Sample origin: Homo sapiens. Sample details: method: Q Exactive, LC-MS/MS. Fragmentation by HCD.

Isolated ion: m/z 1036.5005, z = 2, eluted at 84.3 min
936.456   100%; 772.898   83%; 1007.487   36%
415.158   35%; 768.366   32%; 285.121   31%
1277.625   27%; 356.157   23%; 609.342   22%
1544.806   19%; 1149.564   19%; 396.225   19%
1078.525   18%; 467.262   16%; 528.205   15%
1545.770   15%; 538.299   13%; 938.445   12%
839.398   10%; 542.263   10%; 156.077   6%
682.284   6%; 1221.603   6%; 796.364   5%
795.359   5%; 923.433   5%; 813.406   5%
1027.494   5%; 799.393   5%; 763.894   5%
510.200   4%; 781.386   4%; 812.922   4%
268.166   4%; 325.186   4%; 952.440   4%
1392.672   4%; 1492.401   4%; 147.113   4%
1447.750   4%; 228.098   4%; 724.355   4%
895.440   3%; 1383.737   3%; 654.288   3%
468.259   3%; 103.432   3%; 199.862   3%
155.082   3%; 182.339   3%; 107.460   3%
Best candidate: [Acetyl]-AGGGAGDPGLGAAAAPAPETREH
Conf.: 99%
Runners-up: -
Modified residues: acetylation on the N-terminus
Elemental formula: C86H134N28O32
Precursor error: +7.0 ppm
Share of listed intensity explained: 77%
Taxon: Homo sapiens
Order not fixed by the main ion series: A1-G3, G6-D7, G11-A12, P18-E19, T20-E22
Peak identities:
- 155.082: internal PG
- 156.077: y1
- 228.098: b3
- 268.166: internal PGL
- 285.121: b4
- 325.186: internal PGLG
- 356.157: b5
- 396.225: internal PGLGA
- 467.262: internal PGLGAA
- 510.200: b7-H2O
- 528.205: b7
- 542.263: y4
- 654.288: y5-NH3
- 682.284: b9
- 724.355: y15^2
- 763.894: y16-H2O^2
- 768.366: y6
- 772.898: y16^2
- 795.359: b10
- 796.364: b10+i
- 839.398: y7
- 923.433: b12
- 936.456: y8
- 1007.487: y9
- 1027.494: precursor-H2O^2
- 1078.525: y10
- 1149.564: y11
- 1277.625: y13
- 1447.750: y15
- 1544.806: y16